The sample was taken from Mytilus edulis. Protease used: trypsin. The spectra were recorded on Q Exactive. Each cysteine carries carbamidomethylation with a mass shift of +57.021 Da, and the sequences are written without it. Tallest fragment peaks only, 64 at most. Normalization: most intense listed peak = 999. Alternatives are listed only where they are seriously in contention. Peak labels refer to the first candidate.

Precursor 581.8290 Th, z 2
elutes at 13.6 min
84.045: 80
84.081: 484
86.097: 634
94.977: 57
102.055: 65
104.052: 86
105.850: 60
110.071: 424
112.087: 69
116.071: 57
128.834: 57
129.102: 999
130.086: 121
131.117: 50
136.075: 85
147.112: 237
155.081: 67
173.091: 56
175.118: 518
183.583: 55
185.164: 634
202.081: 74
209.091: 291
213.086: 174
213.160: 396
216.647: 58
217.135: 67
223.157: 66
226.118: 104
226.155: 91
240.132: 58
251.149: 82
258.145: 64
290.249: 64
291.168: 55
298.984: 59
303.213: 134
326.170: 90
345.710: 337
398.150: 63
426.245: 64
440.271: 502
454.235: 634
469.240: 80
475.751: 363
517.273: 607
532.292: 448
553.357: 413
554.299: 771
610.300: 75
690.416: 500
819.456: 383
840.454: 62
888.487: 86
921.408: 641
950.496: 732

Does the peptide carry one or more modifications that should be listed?
No, there is none to report.

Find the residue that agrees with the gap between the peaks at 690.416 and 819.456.
It works out to 129.040, which fits glutamate (E) (residue mass 129.043).

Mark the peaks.
175.118 (y1) | 303.213 (y2) | 440.271 (y3) | 553.357 (y4) | 690.416 (y5) | 345.710 (y5 2+) | 819.456 (y6) | 950.496 (y7) | 475.751 (y7 2+) | 532.292 (y8 2+) | 213.160 (b2) | 610.300 (b5) | 185.164 (a2) | 251.149 (internal-HI) | 398.150 (internal-MEH) | 84.045 (imm. E-H2O) | 84.081 (imm. K-NH3) | 86.097 (imm. L/I) | 102.055 (imm. E) | 104.052 (imm. M) | 110.071 (imm. H) | 112.087 (imm. R-NH3)

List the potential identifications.
VLMEHIHKR, probability 0.99

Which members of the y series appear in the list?
y1, y2, y3, y4, y5, y6, y7 and y8.

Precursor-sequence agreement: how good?
Error in ppm: -0.5 (calculated m/z 581.8293).

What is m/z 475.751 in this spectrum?
mz=475.751; ion=y7 2+; description=the last 7 residues (MEHIHKR), charge 2+

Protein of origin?
Ribosomal protein L19 (MEDL_64797, A0A8S3V9Q3), residues 137 to 145; number of other genes with the same peptide: 1.